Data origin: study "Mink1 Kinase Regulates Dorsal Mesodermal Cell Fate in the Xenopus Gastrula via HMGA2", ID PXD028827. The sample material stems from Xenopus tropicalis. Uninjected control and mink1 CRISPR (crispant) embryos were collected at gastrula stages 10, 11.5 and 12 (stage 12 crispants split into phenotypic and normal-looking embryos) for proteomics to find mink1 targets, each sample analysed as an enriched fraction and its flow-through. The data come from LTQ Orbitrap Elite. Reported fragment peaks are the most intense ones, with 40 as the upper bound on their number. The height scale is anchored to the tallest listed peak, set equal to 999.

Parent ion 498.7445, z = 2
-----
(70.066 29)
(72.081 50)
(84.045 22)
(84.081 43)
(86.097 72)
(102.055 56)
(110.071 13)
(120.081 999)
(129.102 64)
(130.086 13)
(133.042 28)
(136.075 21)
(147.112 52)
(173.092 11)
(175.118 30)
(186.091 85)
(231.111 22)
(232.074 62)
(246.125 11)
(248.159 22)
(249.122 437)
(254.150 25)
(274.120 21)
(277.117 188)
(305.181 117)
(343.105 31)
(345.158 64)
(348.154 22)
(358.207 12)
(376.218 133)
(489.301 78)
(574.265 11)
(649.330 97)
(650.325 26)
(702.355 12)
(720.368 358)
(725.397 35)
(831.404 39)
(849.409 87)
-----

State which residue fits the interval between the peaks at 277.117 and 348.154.
A gap of 71.037 fits alanine (A), residue mass 71.037.

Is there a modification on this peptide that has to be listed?
Yes, the following: carbamidomethylation on C4.

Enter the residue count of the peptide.
9 residues long.

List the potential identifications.
FEAC[Carbamidomethyl]LAGTK
Estimated confidence: 99%

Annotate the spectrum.
y1+ = 147.11, y2+ = 248.16, y3+ = 305.18, y4+ = 376.22, y5+ = 489.30, y6+ = 649.33, y7+ = 720.37, y8+ = 849.41, b2+ = 277.12, b3+ = 348.15, y1-H2O+ = 129.10, y1-NH3+ = 130.09, y4-H2O+ = 358.21, y7-H2O+ = 702.36, y8-H2O+ = 831.40, a2+ = 249.12, int(AC[Carbamidomethyl]) = 232.07, int(C[Carbamidomethyl]L-CO) = 246.13, int(C[Carbamidomethyl]L) = 274.12, int(AC[Carbamidomethyl]L) = 345.16, imm(E-H2O) = 84.05, imm(K-NH3) = 84.08, imm(L/I) = 86.10, imm(E) = 102.06, imm(F) = 120.08, imm(C(cam)) = 133.04, y6+ iso1 = 650.33

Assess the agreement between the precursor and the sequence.
Theoretical m/z = 498.7446, thus error = -0.2 ppm.

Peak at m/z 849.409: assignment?
What appears at m/z 849.409 is y8+, namely the last 8 residues (EACLAGTK), charge 1+.

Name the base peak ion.
Ion imm(F) is the peak at m/z 120.081: the immonium ion of phenylalanine.

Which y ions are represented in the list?
y1, y2, y3, y4, y5, y6, y7 and y8.